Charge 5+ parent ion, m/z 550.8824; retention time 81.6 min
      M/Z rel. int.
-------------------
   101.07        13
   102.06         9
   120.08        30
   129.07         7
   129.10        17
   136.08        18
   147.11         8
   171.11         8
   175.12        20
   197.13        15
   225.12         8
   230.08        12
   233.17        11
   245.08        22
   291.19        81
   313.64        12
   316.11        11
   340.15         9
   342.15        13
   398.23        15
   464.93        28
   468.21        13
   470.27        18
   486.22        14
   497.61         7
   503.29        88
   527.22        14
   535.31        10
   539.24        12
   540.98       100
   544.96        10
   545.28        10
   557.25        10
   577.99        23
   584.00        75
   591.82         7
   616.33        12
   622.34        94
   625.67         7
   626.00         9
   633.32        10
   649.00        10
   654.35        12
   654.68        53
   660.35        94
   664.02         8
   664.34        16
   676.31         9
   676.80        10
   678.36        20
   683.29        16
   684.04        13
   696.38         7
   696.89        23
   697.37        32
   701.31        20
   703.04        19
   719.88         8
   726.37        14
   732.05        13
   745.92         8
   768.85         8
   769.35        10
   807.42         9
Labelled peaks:
y1 175.12
y4^2 291.19
y6^2 398.23
y11^3 470.27
y12^3 503.29
y13^3 540.98
y14^3 584.00
y15^3 622.34
y16^3 660.35
y17^3 684.04
y18^3 703.04
y19^3 732.05
b4 486.22
b5 557.25
b7 701.31
y12-17^2 745.92
b2-17 225.12
b3-17 340.15
b4-18 468.21
b5-18 539.24
b7-18 683.29
a1 101.07
internal GA 129.07
internal ND 230.08
internal DE 245.08
internal DEA 316.11
Imm-E 102.06
Peptide call: QLDEASGANDEIVQLRSEVDHLRR - 99%
Mods: none
Precursor error: +0.5 ppm
Explained intensity: 61%
Protein: Citron Rho-interacting kinase (CIT, O14578)
Stretches of unproven order: Q1-E4, Q14-E18, V19-D20, H21-R23

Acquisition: Taxonomy: Homo sapiens. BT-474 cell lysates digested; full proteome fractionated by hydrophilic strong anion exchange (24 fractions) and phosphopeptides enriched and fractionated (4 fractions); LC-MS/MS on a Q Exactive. Sample details: material: cultured breast cancer cells. The proteins were cleaved with trypsin. Fragmentation was done with HCD.